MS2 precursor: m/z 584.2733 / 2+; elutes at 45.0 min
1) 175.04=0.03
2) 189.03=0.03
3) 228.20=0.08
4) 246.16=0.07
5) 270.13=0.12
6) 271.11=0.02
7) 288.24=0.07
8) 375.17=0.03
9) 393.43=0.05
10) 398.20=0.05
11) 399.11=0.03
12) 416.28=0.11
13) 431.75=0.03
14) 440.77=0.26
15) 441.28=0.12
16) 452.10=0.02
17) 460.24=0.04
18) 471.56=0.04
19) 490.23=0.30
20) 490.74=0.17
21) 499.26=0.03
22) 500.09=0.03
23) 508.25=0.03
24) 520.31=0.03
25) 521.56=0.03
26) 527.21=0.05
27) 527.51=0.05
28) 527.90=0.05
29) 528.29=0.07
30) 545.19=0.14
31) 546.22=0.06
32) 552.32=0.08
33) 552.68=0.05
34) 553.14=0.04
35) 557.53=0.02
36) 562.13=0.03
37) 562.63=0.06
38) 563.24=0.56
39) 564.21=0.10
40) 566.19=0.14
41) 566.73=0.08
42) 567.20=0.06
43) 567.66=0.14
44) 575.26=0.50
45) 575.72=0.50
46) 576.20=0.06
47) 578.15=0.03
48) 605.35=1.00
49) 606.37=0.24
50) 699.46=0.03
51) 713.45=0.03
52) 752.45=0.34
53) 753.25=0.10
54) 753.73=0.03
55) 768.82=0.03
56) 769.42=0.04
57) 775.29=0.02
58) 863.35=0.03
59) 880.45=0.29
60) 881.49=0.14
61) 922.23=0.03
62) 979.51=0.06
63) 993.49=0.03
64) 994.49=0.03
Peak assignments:
- 175.04: y1
- 189.03: b2
- 228.20: y2-H2O
- 246.16: y2
- 270.13: b3-H2O
- 288.24: b3
- 375.17: y3-H2O
- 398.20: b4-H2O
- 416.28: b4
- 440.77: y7++
- 490.23: y8++
- 508.25: y4
- 545.19: b5-H2O
- 563.24: b5
- 564.21: b5 iso1
- 575.72: precursor-H2O++
- 605.35: y5
- 606.37: y5 iso1
- 752.45: y6
- 753.25: y6 iso1
- 775.29: b7
- 863.35: y7-NH3
- 880.45: y7
- 881.49: y7 iso1
- 979.51: y8
- 993.49: b9
Call: STVQM(ox)PDFAR - 99%
PTMs: oxidation on M5
Chemical formula: C49H78N14O17S
Mass error: -6.0 ppm
Intensity explained: 66%
Bond coverage: 8 of 9
Species: Prymnesium parvum
Precursor neutral mass: 1166.532 Da

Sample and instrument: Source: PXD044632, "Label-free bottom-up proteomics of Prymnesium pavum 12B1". Species sampled: Prymnesium parvum. Conditions of this sample: strain: 12B1; material: lyophilized cell pellet; extract: tryptic peptides (urea/SDS lysate). Digestion protease: trypsin. Fragment spectra were generated by CID and measured on Orbitrap Fusion. Fragment m/z values are accurate only to about 0.5.